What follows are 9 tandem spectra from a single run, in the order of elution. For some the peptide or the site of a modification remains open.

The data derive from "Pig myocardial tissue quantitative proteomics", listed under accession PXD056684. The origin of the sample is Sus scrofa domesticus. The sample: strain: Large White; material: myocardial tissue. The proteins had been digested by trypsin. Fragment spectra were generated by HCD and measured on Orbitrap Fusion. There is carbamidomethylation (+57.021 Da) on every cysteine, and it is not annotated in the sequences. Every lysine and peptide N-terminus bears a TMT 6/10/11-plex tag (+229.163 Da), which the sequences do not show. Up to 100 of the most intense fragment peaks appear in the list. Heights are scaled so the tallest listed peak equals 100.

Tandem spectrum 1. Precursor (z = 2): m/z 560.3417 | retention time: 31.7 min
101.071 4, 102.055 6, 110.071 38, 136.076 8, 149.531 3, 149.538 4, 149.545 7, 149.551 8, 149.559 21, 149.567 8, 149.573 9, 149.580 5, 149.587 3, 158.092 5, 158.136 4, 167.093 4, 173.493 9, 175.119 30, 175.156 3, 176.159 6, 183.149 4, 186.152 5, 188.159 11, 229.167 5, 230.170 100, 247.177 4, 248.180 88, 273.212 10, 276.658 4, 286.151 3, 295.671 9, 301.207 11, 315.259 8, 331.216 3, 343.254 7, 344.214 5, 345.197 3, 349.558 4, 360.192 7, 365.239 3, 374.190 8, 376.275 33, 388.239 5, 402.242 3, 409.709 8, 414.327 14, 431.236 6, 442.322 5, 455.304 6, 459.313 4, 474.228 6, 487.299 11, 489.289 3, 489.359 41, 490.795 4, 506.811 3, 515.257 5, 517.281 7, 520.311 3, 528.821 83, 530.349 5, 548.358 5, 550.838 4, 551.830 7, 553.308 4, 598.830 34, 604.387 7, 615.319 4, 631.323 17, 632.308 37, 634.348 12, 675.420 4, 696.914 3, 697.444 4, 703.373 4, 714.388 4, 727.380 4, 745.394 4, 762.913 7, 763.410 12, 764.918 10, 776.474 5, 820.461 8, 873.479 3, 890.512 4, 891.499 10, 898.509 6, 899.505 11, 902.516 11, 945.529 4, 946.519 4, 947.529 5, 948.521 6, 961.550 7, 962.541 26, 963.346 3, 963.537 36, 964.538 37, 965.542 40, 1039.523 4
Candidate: ASGEGIK
Confidence: doubtful
Runners-up: ASGEGLK, doubtful
Leucine and isoleucine cannot be told apart here.
Peak annotations, taking the likeliest candidate: 376.275 -> y1, 489.359 -> y2, 675.420 -> y4, 301.207 -> b1, 388.239 -> b2, 631.323 -> b5, 273.212 -> a1, 551.830 -> p-17^2, 102.055 -> immonium E, 230.170 -> tag ion

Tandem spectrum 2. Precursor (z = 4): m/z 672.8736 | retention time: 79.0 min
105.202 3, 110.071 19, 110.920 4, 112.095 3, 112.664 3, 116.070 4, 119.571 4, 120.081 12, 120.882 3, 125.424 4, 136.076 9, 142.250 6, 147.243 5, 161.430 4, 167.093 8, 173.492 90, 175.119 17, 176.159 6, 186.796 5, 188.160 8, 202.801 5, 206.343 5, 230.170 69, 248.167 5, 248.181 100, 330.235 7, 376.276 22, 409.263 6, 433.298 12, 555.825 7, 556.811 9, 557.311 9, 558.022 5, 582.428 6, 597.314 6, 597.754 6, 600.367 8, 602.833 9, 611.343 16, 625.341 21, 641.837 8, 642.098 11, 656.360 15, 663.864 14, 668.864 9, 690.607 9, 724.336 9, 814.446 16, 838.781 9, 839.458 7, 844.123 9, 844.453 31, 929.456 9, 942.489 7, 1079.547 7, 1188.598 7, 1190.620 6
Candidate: no confident match

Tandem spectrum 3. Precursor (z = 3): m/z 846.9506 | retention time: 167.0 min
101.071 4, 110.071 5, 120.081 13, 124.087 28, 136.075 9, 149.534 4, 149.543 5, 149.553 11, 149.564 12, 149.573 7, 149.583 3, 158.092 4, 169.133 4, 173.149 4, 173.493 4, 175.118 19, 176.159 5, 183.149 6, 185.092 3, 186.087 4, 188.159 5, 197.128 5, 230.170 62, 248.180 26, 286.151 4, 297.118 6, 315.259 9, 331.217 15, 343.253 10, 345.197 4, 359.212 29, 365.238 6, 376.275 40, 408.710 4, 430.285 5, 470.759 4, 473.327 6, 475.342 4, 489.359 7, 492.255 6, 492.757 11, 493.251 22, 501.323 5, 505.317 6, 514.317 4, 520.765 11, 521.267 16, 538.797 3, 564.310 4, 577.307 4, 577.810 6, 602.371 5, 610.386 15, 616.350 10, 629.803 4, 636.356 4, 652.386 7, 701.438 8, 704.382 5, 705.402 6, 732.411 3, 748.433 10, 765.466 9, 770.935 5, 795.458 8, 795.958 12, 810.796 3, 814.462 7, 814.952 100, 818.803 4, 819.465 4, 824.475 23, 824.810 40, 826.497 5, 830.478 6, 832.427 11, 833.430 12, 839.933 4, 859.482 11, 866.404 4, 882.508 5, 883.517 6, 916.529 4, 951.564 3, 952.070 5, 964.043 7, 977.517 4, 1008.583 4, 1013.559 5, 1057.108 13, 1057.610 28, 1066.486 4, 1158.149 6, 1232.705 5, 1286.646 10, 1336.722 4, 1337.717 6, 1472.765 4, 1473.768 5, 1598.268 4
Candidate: no peptide assigned

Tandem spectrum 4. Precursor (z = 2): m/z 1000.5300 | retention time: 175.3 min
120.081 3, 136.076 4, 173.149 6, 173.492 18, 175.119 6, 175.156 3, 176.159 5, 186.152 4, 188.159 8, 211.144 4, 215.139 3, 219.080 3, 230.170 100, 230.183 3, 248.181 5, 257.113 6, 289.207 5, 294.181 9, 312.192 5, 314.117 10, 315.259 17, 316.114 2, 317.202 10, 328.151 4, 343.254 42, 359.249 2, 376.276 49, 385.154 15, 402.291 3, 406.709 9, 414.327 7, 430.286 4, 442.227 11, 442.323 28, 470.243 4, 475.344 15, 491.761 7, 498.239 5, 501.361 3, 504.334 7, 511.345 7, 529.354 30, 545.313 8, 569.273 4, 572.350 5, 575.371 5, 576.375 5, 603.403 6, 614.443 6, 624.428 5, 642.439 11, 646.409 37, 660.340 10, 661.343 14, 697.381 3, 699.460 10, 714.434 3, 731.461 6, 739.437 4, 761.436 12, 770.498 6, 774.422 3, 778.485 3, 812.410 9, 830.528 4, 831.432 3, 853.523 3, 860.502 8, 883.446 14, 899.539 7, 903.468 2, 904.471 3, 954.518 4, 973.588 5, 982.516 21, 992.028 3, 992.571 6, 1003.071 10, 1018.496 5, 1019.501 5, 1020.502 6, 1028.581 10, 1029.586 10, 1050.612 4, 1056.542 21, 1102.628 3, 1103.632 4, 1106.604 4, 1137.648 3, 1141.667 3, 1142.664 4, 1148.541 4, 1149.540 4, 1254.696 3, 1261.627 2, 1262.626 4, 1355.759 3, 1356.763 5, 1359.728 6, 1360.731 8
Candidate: none found

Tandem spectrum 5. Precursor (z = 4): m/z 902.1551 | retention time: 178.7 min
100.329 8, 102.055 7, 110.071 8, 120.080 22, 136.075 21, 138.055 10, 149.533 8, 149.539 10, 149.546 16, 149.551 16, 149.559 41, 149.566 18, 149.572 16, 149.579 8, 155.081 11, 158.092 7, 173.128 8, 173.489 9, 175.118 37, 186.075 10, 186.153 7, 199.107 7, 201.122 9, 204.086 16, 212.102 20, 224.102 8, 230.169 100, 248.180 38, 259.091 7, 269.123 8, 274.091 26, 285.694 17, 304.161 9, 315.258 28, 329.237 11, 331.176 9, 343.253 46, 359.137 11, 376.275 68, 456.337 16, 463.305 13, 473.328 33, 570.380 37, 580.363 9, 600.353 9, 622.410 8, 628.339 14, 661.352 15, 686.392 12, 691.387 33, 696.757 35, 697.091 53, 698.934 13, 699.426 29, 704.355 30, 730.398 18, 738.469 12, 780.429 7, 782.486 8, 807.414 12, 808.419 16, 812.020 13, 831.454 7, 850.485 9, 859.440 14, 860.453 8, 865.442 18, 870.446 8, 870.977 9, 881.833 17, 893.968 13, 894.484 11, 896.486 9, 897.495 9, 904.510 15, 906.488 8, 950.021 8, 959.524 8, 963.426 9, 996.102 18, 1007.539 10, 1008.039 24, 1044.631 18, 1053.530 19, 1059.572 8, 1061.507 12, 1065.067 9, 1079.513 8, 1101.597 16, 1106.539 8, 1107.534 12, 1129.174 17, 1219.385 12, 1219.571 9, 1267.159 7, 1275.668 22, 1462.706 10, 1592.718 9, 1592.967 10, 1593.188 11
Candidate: no peptide assigned
Some peaks fit a peptide that may have been co-isolated: ILGADTSVDLEETGR, 2+, precursor 902.98. Ions: 175.118 -> y1, 456.337 -> b2, 699.426 -> b5, 704.355 -> y6, 1101.597 -> b9, 1106.539 -> y10, 1462.706 -> y14

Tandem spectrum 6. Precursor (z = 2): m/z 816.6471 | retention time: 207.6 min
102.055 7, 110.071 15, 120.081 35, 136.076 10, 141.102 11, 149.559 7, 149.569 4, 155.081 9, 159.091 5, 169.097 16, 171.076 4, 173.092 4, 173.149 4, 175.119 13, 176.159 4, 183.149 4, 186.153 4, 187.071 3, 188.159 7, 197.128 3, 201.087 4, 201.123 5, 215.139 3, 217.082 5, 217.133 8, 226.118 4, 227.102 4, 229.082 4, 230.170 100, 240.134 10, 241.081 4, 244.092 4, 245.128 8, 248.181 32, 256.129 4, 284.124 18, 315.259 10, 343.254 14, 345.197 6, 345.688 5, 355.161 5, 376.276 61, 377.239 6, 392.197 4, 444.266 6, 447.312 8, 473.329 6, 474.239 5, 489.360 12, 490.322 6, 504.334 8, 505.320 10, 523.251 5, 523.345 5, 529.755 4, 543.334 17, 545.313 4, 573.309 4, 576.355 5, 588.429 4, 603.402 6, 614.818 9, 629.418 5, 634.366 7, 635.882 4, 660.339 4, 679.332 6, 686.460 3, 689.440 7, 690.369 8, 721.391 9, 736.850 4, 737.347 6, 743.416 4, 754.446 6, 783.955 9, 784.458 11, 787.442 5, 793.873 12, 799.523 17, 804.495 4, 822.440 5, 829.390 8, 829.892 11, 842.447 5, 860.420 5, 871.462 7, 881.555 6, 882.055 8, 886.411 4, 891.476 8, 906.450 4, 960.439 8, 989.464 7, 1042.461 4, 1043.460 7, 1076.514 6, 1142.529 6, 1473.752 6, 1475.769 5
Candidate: unidentified

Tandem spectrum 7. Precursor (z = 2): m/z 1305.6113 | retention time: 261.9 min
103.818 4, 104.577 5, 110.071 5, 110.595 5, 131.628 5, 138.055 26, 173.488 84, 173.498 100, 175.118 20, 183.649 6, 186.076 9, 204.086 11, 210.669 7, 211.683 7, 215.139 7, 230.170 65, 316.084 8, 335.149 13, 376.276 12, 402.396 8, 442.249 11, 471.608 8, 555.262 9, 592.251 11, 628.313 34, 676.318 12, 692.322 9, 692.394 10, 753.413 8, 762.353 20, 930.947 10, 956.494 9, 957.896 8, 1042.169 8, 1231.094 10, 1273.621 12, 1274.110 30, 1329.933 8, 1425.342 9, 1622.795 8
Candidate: none found

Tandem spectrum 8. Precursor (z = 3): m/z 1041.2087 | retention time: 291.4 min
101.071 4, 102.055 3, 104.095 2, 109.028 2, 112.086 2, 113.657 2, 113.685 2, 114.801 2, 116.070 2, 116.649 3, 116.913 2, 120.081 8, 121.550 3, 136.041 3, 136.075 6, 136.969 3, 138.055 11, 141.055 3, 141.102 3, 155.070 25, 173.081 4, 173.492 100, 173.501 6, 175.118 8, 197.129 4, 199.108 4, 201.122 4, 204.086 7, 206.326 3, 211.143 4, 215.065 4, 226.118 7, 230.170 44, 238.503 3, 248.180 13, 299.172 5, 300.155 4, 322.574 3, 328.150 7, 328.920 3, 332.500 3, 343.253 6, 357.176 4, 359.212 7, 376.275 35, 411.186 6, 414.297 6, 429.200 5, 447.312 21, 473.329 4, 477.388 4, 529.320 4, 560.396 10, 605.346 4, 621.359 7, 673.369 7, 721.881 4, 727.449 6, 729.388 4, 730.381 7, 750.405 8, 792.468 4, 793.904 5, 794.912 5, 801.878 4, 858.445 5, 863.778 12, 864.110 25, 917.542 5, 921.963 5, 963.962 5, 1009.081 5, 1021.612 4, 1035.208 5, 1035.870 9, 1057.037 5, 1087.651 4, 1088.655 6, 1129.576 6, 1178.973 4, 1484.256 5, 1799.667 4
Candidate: no confident match

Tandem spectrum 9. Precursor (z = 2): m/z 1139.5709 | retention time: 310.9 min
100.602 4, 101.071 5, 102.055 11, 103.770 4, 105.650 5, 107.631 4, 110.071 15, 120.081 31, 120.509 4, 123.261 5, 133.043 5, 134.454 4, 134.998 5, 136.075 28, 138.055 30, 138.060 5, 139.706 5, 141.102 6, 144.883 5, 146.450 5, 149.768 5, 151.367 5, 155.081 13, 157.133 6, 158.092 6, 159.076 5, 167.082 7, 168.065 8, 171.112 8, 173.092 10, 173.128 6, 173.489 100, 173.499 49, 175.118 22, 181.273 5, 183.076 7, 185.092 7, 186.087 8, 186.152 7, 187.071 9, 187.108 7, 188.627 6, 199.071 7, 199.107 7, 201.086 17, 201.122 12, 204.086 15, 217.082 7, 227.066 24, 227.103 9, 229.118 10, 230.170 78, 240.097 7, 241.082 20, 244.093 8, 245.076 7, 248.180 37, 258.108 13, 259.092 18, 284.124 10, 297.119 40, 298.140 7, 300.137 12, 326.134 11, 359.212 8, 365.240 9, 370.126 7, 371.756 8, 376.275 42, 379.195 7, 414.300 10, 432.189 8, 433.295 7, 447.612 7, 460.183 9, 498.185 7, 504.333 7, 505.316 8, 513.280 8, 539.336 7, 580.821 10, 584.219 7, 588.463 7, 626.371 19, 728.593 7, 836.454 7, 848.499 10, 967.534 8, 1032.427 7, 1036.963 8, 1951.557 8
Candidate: no peptide assigned